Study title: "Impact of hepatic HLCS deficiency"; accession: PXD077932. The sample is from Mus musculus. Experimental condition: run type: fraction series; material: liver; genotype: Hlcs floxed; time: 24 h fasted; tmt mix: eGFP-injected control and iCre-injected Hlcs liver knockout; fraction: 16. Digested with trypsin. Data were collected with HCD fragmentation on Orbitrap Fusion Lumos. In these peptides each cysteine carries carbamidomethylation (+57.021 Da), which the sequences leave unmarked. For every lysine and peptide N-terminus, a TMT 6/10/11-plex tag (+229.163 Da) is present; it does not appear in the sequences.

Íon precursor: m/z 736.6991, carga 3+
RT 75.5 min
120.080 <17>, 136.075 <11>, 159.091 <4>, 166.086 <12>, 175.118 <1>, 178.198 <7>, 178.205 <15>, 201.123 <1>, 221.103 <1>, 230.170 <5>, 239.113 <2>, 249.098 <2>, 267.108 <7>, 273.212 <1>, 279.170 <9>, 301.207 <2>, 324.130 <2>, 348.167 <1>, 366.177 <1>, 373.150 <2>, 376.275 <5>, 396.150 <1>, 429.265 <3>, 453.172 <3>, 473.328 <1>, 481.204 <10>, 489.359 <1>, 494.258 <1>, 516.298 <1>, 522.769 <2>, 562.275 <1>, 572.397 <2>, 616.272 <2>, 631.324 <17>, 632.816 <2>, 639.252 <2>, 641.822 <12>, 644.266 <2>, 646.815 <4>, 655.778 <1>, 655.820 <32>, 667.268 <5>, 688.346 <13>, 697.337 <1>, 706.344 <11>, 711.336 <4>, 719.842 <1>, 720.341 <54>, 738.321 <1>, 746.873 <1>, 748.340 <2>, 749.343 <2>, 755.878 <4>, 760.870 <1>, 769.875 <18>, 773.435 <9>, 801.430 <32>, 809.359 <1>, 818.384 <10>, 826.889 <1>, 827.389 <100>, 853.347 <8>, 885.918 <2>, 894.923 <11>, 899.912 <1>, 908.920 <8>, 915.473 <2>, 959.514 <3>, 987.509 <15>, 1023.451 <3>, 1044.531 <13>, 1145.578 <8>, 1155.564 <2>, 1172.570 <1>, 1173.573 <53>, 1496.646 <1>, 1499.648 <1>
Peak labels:
- 166.09: y1+
- 279.17: y2+
- 760.87: y12++
- 301.21: b1+
- 429.27: b2+
- 516.30: b3+
- 631.32: b4+
- 688.35: b5+
- 801.43: b6+
- 987.51: b7+
- 1044.53: b8+
- 1173.57: b9+
- 655.82: b10++
- 720.34: b11++
- 769.88: b12++
- 827.39: b13++
- 908.92: b14++
- 1155.56: b9-H2O+
- 646.82: b10-H2O++
- 711.34: b11-H2O++
- 818.38: b13-H2O++
- 899.91: b14-H2O++
- 273.21: a1+
- 773.44: a6+
- 959.51: a7+
- 1145.58: a9+
- 239.11: int(EH-CO)
- 249.10: int(EH-H2O)
- 267.11: int(EH)
- 324.13: int(GEH)
- 348.17: int(HEV-H2O)
- 366.18: int(HEV)
- 373.15: int(WGE)
- 396.15: int(EHE)
- 453.17: int(GEHE)
- 481.20: int(HEVD)
- 120.08: immonium F
- 136.08: immonium Y
- 159.09: immonium W
- 230.17: cleaved tag
Call: AQSDGIWGEHEVDYILF - 99%
Mods: only the fixed ones
Elemental formula: C99[13C]4H147N22[15N]O31
Calculated mass: 2207.0738 Da
Intensity explained: 80%
Bonds covered: 16 of 16
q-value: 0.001
Species: Mus musculus
Observed mass: 2207.075 Da
Peptide ends: one end was not made by the enzyme